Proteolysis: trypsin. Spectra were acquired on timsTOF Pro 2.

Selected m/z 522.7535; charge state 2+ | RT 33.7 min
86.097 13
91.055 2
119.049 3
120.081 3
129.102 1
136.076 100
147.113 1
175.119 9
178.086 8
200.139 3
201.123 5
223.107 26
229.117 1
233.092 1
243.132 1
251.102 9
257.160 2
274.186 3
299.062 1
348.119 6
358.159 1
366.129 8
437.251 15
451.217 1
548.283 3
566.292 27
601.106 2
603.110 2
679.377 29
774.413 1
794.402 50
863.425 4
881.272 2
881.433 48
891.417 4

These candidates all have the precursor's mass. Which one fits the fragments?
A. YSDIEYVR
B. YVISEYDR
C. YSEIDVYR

Result: A, YSDIEYVR. b and y ions matched to peaks: 9 for A, 2 for B and 5 for C.

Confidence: firm, 99%
Peak annotations: imm(L/I) (86.097), imm(Y) (136.076), y1 (175.119), int. DI-28 (201.123), a2 (223.107), int. DI (229.117), b2-18 (233.092), int. IE (243.132), b2 (251.102), y2-17 (257.160), y2 (274.186), b3-18 (348.119), int. DIE (358.159), b3 (366.129), y3 (437.251), y4-18 (548.283), y4 (566.292), y5 (679.377), y6 (794.402), y7-18 (863.425), y7 (881.433)